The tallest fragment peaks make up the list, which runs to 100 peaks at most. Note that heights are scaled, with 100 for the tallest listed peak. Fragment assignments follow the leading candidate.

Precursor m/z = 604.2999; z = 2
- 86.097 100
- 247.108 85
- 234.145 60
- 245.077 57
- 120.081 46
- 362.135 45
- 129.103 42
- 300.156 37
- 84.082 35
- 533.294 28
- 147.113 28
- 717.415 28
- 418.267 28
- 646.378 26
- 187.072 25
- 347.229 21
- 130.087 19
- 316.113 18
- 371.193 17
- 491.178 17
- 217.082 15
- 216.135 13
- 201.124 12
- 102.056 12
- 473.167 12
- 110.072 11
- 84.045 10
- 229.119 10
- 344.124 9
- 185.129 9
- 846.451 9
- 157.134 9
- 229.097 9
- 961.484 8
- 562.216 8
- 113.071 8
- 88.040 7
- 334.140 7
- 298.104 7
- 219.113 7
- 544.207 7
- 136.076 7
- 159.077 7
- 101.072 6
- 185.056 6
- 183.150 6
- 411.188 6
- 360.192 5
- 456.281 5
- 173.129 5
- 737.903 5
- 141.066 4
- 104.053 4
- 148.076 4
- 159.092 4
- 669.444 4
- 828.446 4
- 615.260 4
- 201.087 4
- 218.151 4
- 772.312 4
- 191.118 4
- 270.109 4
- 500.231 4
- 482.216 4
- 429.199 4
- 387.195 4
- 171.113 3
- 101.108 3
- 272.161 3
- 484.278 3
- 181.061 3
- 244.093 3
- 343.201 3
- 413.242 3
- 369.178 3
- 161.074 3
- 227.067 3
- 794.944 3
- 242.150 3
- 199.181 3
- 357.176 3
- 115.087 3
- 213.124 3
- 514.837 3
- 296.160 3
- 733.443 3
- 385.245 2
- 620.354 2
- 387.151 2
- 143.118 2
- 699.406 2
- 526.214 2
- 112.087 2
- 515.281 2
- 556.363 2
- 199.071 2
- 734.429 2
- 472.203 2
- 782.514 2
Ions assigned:
| m/z | ion |
|---|---|
| 147.113 | y1 |
| 234.145 | y2 |
| 347.229 | y3 |
| 418.267 | y4 |
| 533.294 | y5 |
| 646.378 | y6 |
| 717.415 | y7 |
| 846.451 | y8 |
| 961.484 | y9 |
| 247.108 | b2 |
| 362.135 | b3 |
| 491.178 | b4 |
| 562.216 | b5 |
| 129.103 | y1-18 |
| 130.087 | y1-17 |
| 216.135 | y2-18 |
| 515.281 | y5-18 |
| 699.406 | y7-18 |
| 828.446 | y8-18 |
| 229.097 | b2-18 |
| 344.124 | b3-18 |
| 473.167 | b4-18 |
| 544.207 | b5-18 |
| 772.312 | b7-18 |
| 148.076 | a1 |
| 219.113 | a2 |
| 334.140 | a3 |
| 157.134 | AL-28 internal |
| 159.077 | AD-28 internal |
| 173.129 | LS-28 internal |
| 185.129 | AL internal |
| 187.072 | AD internal |
| 201.087 | EA internal |
| 201.124 | LS internal |
| 217.082 | DE-28 internal |
| 227.067 | DE-18 internal |
| 229.119 | LD internal |
| 245.077 | DE internal |
| 272.161 | ALS internal |
| 298.104 | ADE-18 internal |
| 300.156 | ALD internal |
| 316.113 | ADE internal |
| 371.193 | ALDA internal |
| 387.151 | ADEA internal |
| 413.242 | LDAL internal |
| 429.199 | DEAL internal |
| 84.045 | immonium E-18 |
| 84.082 | immonium K-17 |
| 86.097 | immonium L/I |
| 88.040 | immonium D |
| 101.108 | immonium K |
| 102.056 | immonium E |
| 120.081 | immonium F |
Interpretation: (+27.99)-FADEALDALSK 0.80

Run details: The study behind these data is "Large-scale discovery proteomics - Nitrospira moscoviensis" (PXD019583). This sample is of Nitrospira moscoviensis origin. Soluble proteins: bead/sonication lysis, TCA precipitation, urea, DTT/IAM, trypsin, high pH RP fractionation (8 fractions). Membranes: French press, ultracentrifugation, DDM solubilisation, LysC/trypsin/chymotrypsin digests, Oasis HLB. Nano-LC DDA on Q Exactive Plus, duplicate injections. Sample details: strain: M-1; genome: NZ_CP011801.1; material: cells; medium: NOB mineral salts medium with nitrite; setting: membrane bioreactor, steady state; extract: membrane protein fraction (DDM solubilised). Digestion of the proteins employed trypsin.